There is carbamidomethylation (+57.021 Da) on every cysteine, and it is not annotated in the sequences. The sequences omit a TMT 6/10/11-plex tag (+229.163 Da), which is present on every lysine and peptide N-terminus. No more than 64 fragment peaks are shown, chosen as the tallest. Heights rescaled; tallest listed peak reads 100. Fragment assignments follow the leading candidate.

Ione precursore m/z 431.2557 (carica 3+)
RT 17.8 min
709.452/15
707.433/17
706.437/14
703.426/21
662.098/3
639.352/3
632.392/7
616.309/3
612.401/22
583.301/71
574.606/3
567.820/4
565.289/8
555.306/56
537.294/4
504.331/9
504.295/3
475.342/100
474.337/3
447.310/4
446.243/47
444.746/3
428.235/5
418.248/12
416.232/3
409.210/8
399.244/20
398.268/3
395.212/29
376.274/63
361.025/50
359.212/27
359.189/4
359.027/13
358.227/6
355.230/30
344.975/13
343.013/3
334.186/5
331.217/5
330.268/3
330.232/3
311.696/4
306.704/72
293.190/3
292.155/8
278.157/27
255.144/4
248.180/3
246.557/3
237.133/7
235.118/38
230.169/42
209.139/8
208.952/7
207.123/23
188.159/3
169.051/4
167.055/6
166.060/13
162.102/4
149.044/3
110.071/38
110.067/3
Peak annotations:
ion	m/z
y1 +K	376.274
y2 +V	475.342
y3 +H	612.401
y3++	306.704
y4 +P	709.452
y4++	355.230
b1 +E	359.212
b2 +S	446.243
b3 +H	583.301
b3++	292.155
b5++ +PH	409.210
b2-H2O	428.235
b3-H2O	565.289
a1	331.217
a2	418.248
a3	555.306
int HP-CO	207.123
int HV-CO	209.139
int HP	235.118
int HV	237.133
int PHV	334.186
Imm-H	110.071
cleaved tag	230.169
Top hit: ESHPHVK
Confidence: very strong, 99%
Modified residues: only the fixed ones; Chemical formula: C52[13C]8H96N14[15N]2O15; Theoretical neutral mass: 1290.7450 Da; Precursor error: +0.2 ppm; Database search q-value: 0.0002; Taxon: Felis catus; Stretches of unproven order: none

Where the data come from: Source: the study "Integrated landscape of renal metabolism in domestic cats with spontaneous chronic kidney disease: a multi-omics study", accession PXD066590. Sample source (organism): Felis catus. Sample details: material: kidney cortex. The protein sample was treated with trypsin for digestion. Analysis was carried out on Orbitrap Fusion Lumos.